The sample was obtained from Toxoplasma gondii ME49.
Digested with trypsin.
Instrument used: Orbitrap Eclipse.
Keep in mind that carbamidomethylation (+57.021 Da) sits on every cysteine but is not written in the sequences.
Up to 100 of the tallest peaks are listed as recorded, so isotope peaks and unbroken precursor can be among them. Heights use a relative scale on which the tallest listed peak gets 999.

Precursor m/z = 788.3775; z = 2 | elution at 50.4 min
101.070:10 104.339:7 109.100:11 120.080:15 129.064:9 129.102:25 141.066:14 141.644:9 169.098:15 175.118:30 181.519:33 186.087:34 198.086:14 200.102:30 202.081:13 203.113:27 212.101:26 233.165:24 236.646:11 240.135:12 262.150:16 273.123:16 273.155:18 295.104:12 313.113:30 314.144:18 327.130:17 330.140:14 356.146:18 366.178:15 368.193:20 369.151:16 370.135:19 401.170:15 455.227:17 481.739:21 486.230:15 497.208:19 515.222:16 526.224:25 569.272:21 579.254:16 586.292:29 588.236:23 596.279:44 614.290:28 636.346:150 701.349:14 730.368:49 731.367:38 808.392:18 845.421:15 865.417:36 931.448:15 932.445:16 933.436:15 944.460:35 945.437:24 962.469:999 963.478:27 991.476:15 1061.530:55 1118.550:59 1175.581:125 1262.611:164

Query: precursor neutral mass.
Using (m/z − 1.00728) × 2, the mass is 1574.740 Da.

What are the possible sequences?
GGAQSGGVPGGDGGFLSR
Conf.: 99%

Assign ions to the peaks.
y1+ +R at 175.118; y2+ +S at 262.150; y6+ at 636.346; y8+ +GD at 808.392; y9+ +G at 865.417; y10+ +P at 962.469; y10++ at 481.739; y11+ +V at 1061.530; y12+ +G at 1118.550; y13+ +G at 1175.581; y14+ +S at 1262.611; b3+ +GGA at 186.087; b4+ +Q at 314.144; b5+ +S at 401.170; b7+ +GG at 515.222; b8+ +V at 614.290; y10-H2O+ at 944.460; y10-NH3+ at 945.437; b7-H2O+ at 497.208; b8-H2O+ at 596.279; a8+ at 586.292; internal-GA at 129.064; internal-AQ at 200.102; internal-SGG at 202.081; internal-PGG at 212.101; internal-PGGD at 327.130; internal-QSGG at 330.140; Q immonium at 101.070; F immonium at 120.080; y10+ iso1 at 963.478

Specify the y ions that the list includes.
y1, y2, y6, y8, y9, y10, y11, y12, y13 and y14.

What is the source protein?
Uncharacterized protein (TGME49_234230, S8EWV4), residues 1637 to 1654.

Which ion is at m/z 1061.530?
The ion y11+ gives the peak at m/z 1061.530; it corresponds to the last 11 residues (VPGGDGGFLSR), charge 1+.